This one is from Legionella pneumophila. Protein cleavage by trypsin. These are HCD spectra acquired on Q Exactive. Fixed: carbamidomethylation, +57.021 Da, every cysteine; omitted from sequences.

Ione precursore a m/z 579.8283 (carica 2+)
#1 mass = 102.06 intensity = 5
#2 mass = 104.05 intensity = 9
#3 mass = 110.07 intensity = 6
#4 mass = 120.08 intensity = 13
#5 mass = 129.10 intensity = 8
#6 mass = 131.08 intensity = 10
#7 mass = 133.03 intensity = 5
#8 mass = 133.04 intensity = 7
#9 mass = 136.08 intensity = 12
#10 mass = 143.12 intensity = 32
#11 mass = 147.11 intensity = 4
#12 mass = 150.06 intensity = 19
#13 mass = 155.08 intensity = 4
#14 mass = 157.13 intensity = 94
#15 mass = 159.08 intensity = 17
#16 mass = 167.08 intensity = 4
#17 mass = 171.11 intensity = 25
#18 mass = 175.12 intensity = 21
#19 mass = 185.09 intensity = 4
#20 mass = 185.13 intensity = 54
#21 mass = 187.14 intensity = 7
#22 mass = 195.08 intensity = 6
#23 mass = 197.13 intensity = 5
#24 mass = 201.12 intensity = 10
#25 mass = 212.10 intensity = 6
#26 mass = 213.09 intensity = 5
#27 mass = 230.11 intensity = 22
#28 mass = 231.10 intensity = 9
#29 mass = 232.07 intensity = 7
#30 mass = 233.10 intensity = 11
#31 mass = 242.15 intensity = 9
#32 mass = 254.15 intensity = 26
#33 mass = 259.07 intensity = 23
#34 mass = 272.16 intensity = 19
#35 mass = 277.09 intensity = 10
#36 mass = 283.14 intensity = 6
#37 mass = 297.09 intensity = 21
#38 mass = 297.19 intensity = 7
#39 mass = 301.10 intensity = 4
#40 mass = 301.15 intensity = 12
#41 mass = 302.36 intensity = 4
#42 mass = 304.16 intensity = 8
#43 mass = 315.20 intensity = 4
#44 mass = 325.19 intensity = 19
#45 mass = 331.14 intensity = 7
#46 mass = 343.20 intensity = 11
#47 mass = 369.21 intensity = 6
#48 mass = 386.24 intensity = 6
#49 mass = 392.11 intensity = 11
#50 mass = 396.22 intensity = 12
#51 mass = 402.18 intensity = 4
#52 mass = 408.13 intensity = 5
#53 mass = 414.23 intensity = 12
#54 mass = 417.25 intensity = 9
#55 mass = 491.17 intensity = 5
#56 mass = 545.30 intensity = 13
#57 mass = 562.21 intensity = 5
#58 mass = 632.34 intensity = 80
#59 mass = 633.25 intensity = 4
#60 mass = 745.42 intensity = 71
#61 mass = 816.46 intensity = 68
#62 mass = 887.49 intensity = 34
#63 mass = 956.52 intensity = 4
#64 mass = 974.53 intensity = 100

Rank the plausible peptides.
ALSAALSQIER (0.99)

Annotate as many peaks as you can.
[(102.06, "E immonium"), (131.08, "int SA-CO"), (157.13, "a2"), (159.08, "int SA"), (175.12, "y1"), (185.13, "b2"), (201.12, "int LS"), (212.10, "int SAA-H2O"), (230.11, "int SAA"), (242.15, "int QI"), (254.15, "b3-H2O"), (272.16, "b3"), (304.16, "y2"), (315.20, "a4"), (325.19, "b4-H2O"), (343.20, "b4"), (386.24, "a5"), (396.22, "b5-H2O"), (414.23, "b5"), (417.25, "y3"), (545.30, "y4"), (632.34, "y5"), (745.42, "y6"), (816.46, "y7"), (887.49, "y8"), (956.52, "y9-H2O"), (974.53, "y9")]

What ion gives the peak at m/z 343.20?
The peak at m/z 343.20 belongs to b4, i.e. the first 4 residues (ALSA), charge 1+.

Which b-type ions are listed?
b2, b3, b4 and b5.

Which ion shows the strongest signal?
You are looking at y9 at m/z 974.53, which corresponds to the last 9 residues (SAALSQIER), charge 1+.

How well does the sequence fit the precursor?
Referenced to the computed m/z of 579.8275, the error is +1.4 ppm.